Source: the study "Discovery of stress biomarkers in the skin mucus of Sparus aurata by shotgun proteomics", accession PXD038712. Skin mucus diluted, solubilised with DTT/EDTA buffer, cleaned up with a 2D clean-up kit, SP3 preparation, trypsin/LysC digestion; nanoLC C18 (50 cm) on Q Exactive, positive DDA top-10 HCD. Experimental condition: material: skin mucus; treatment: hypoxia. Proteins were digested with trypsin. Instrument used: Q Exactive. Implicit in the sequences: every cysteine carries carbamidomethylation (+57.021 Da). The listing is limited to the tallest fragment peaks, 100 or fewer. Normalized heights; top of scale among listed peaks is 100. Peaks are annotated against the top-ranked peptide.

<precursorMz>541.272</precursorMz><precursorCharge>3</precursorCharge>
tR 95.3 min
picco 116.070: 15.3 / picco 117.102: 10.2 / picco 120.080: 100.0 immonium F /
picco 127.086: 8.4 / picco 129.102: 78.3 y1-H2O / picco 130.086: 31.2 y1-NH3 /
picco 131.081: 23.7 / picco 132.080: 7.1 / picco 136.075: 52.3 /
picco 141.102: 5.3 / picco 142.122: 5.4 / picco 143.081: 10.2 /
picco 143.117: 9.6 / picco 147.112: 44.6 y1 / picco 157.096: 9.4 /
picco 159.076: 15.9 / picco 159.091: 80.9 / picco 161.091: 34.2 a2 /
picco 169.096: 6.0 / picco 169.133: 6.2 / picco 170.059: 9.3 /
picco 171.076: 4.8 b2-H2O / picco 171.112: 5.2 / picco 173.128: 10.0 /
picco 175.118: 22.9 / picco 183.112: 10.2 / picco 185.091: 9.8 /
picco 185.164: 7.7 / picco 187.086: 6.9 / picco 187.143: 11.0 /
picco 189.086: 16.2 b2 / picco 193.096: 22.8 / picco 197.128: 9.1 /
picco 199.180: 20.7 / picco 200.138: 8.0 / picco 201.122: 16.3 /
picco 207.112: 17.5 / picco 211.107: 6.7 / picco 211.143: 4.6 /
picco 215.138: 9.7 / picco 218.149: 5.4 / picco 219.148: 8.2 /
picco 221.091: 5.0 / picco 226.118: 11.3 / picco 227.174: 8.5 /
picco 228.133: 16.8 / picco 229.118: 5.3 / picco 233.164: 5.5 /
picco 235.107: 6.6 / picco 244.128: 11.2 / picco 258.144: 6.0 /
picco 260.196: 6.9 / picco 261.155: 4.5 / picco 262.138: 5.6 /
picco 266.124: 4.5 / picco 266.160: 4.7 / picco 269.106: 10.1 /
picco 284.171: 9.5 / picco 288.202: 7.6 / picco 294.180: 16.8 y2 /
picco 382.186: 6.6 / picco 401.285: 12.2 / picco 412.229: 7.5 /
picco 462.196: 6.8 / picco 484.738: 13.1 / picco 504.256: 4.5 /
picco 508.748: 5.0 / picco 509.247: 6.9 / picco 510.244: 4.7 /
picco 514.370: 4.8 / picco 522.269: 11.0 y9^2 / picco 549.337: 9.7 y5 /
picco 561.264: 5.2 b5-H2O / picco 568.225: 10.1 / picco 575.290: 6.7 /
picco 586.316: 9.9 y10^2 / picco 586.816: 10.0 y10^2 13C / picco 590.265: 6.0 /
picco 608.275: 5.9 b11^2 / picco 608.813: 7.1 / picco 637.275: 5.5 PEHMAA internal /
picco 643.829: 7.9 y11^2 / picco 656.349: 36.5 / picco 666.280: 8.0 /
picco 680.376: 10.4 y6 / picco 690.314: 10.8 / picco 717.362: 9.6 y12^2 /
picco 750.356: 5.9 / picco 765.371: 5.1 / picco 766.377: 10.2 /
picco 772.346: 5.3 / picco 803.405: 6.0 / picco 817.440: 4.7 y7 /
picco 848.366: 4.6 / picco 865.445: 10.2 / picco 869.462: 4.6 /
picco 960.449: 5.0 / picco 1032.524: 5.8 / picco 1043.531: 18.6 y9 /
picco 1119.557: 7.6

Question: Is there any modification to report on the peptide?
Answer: None.

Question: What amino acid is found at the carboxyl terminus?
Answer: Lysine, i.e. K.

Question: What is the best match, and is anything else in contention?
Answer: TSFDKPEHMAALFK - very strong

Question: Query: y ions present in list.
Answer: y1, y2, y5, y6, y7, y9, y10, y11 and y12.